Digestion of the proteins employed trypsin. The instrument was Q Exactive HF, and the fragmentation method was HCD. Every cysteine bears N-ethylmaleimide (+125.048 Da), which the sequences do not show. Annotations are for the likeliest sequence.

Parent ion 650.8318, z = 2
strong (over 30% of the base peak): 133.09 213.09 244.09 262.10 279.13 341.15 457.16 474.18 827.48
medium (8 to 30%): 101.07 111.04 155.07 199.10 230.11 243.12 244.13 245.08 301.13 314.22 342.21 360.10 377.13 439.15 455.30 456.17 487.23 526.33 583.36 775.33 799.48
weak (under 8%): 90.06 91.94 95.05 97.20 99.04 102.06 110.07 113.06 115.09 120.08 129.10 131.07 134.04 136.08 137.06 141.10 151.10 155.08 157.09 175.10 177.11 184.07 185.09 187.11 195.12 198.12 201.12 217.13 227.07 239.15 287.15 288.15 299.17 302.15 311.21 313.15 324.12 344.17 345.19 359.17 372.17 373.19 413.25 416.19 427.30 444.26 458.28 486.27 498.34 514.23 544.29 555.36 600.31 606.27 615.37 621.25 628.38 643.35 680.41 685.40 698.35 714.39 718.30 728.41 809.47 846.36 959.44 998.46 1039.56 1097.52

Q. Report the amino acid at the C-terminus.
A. Aspartate (D)

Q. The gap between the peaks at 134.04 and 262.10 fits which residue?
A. The residue mass of glutamine (Q) is 128.06, which matches the gap of 128.06.

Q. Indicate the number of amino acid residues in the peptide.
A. 11 amino acid residues.

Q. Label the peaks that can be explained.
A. 134.04 -> y1 +D | 262.10 -> y2 +Q | 377.13 -> y3 +D | 474.18 -> y4 +P | 621.25 -> y5 +F | 718.30 -> y6 +P | 775.33 -> y7 +G | 846.36 -> y8 +A | 959.44 -> y9 +L | 342.21 -> b2 +K(+114.04)V | 455.30 -> b3 +L | 526.33 -> b4 +A | 583.36 -> b5 +G | 680.41 -> b6 +P | 827.48 -> b7 +F | 1039.56 -> b9 +PD | 244.09 -> y2-H2O | 245.08 -> y2-NH3 | 360.10 -> y3-NH3 | 456.17 -> y4-H2O | 457.16 -> y4-NH3 | 809.47 -> b7-H2O | 314.22 -> a2 | 427.30 -> a3 | 498.34 -> a4 | 555.36 -> a5 | 799.48 -> a7 | 155.08 -> internal-GP | 185.09 -> internal-PD-CO | 213.09 -> internal-PD | 302.15 -> internal-GPF | 341.15 -> internal-PDQ | 373.19 -> internal-AGPF | 101.07 -> imm(Q) | 120.08 -> imm(F)

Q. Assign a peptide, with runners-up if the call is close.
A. K(+114.04)VLAGPFPDQD
Match confidence: firm